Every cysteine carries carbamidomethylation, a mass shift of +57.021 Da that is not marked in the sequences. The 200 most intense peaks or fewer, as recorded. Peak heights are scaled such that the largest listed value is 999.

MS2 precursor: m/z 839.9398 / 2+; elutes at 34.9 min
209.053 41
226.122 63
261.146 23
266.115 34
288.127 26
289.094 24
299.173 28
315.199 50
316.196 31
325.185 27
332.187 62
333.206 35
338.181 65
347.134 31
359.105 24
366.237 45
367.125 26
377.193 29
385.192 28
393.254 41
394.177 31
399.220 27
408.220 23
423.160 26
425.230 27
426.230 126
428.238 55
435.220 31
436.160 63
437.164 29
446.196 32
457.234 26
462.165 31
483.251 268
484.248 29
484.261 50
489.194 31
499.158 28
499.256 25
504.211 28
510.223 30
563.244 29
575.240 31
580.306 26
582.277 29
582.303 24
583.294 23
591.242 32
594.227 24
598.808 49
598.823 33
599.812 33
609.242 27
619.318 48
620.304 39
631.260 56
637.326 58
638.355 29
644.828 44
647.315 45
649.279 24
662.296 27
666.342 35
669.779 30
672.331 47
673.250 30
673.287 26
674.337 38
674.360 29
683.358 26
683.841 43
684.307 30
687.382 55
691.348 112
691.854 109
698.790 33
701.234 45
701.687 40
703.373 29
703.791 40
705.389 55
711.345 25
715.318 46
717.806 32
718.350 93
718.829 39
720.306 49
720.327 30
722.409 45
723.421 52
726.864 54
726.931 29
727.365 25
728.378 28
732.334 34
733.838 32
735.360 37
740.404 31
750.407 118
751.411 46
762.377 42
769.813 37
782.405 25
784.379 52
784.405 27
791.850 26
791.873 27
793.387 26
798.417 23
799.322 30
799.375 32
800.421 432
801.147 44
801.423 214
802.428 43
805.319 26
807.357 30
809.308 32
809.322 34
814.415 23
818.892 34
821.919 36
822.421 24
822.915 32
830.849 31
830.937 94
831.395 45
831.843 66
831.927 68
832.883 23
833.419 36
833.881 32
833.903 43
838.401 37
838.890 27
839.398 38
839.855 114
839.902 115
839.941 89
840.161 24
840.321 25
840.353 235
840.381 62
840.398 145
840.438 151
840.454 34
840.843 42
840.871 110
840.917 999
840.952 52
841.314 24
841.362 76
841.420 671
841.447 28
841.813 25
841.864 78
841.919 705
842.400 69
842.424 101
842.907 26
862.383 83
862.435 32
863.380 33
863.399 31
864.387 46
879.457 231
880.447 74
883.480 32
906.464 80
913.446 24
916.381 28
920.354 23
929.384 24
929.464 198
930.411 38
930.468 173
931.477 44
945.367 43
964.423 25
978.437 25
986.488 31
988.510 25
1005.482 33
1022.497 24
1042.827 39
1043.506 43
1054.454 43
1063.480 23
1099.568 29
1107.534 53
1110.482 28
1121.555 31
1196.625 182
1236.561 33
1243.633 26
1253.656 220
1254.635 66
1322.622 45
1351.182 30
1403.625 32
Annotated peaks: 332.187 [y3]; 703.373 [y7]; 800.421 [y8]; 929.464 [y9]; 1099.568 [y11]; 1196.625 [y12]; 598.823 [y12 2+]; 1253.656 [y13]; 691.348 [y14 2+]; 726.864 [y15 2+]; 426.230 [b4]; 483.251 [b5]; 580.306 [b6]; 637.326 [b7]; 750.407 [b8]; 879.457 [b9]; 782.405 [y8-H2O]; 718.350 [y15-NH3 2+]; 408.220 [b4-H2O]; 619.318 [b7-H2O]; 620.304 [b7-NH3]; 862.435 [b9-NH3]; 722.409 [a8]; 830.937 [precursor-H2O 2+]; 325.185 [int GPGL]; 691.854 [y14 2+ M+1]; 727.365 [y15 2+ M+1]; 751.411 [b8 M+1]; 801.423 [y8 M+1]; 802.428 [y8 M+2]; 930.468 [y9 M+1]; 931.477 [y9 M+2]
Peptide: [+26.0157]-VTAQGPGLEPSGNIANK (90%)
Mods: an acetaldehyde adduct on the N-terminus; Monoisotopic mass: 1677.8686 Da; Share of listed intensity explained: 26%; Cleavages seen: 10 of 16; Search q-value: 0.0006; Organism: Homo sapiens

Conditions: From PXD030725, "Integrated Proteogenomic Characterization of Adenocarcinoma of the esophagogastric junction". The sample was sourced from Homo sapiens. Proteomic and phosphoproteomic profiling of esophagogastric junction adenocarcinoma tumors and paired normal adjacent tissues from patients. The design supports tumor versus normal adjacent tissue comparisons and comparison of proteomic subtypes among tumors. Sample details: material: esophagogastric junction tissue. Proteolytic enzyme: trypsin. MS instrument: autoflex.